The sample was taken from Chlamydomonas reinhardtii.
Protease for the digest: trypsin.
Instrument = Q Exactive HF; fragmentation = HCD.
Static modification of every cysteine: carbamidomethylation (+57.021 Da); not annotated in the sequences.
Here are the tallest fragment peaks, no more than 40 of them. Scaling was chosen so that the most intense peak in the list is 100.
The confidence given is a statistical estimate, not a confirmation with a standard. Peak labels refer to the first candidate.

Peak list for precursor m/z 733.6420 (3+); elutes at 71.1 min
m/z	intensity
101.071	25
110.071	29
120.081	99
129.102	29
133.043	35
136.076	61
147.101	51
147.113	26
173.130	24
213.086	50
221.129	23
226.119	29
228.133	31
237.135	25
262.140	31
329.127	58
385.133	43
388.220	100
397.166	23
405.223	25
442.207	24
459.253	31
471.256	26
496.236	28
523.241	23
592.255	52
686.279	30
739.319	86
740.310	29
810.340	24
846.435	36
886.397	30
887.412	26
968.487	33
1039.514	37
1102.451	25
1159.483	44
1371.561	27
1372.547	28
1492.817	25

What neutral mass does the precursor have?
2197.904 Da. Working: subtract the proton mass 1.00728 from the m/z, then multiply by 3.

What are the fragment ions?
147.113: y1 | 262.140: y2 | 592.255: y6 | 739.319: y7 | 886.397: y8 | 1102.451: y10 | 1159.483: y11 | 1371.561: y13 | 686.279: y13++ | 237.135: b2 | 397.166: b3 | 496.236: b4 | 129.102: y1-H2O | 810.340: b7-H2O | 385.133: int PDGD | 110.071: immonium H | 120.081: immonium F | 133.043: immonium C(cam)

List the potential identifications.
VHCVCTAPDGDTFFSGGEDK
Reliability: 99%
Alternatives: none

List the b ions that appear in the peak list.
b2, b3 and b4.

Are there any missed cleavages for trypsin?
The peptide contains none.